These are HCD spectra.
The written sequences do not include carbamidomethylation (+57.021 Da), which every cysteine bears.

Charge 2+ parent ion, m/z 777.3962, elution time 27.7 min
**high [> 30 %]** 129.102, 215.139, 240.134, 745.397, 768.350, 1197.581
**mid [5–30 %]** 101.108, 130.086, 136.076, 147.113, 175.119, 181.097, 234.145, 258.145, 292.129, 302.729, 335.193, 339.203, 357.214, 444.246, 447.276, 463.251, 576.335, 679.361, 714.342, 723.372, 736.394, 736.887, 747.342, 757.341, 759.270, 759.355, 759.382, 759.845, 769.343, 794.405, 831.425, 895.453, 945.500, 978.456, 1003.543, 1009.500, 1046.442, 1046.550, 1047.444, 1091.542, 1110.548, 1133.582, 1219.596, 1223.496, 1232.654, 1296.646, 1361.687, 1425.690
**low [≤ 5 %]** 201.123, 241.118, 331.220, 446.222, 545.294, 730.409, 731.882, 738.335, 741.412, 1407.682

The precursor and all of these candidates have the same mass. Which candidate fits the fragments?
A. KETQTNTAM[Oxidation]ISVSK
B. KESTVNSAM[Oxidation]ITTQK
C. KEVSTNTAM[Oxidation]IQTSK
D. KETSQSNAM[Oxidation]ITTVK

Option C, KEVSTNTAM[Oxidation]IQTSK.

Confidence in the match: almost certain
Assignments: 101.108 = a1, 129.102 = y1-18, 130.086 = y1-17, 147.113 = y1, 234.145 = y2, 240.134 = b2-18, 241.118 = b2-17, 258.145 = b2, 335.193 = y3, 339.203 = b3-18, 357.214 = b3, 444.246 = b4, 446.222 = y4-17, 463.251 = y4, 545.294 = b5, 576.335 = y5, 723.372 = y6, 730.409 = y7-64, 745.397 = prec-64(2+), 794.405 = y7, 831.425 = b8, 895.453 = y8, 945.500 = y9-64, 978.456 = b9, 1009.500 = y9, 1046.550 = y10-64, 1091.542 = b10, 1110.548 = y10, 1133.582 = y11-64, 1197.581 = y11, 1219.596 = b11, 1232.654 = y12-64, 1296.646 = y12, 1361.687 = y13-64, 1407.682 = b13, 1425.690 = y13